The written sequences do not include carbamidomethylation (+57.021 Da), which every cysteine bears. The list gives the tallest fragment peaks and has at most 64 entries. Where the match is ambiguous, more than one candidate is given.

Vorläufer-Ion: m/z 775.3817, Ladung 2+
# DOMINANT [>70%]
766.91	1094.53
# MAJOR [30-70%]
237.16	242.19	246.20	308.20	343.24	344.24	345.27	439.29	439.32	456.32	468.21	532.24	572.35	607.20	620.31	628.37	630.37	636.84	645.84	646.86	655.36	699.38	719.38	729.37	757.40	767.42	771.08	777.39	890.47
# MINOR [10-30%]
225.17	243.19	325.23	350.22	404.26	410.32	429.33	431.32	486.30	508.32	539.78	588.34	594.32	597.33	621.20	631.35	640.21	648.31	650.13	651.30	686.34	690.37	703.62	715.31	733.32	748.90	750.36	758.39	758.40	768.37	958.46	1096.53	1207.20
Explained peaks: {"y2 +AR": 246.20, "y3 +V": 345.27, "y6 +NGN": 630.37, "y10": 1094.53, "b2 +LQ": 242.19, "b3 +T": 343.24, "b4 +I": 456.32, "b6 +N[+0.9840]G": 628.37, "b7 +E": 757.40, "b2-NH3": 225.17, "b3-H2O": 325.23, "b4-NH3": 439.32, "y6+i": 631.35, "b7+i": 758.39}
Leading candidate: LQTIN[+0.9840]GEYNGNVAR (fairly confident)
Calculated monoisotopic mass: 1548.7532 Da
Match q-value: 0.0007
Species: Saccharomyces cerevisiae
Precursor neutral mass: 1548.749 Da

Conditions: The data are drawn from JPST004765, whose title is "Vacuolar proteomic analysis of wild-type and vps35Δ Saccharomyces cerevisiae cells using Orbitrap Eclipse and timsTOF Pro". Species of origin: Saccharomyces cerevisiae. The peptides come from proteins digested with trypsin. Expect fragment mass errors of up to 0.5 m/z.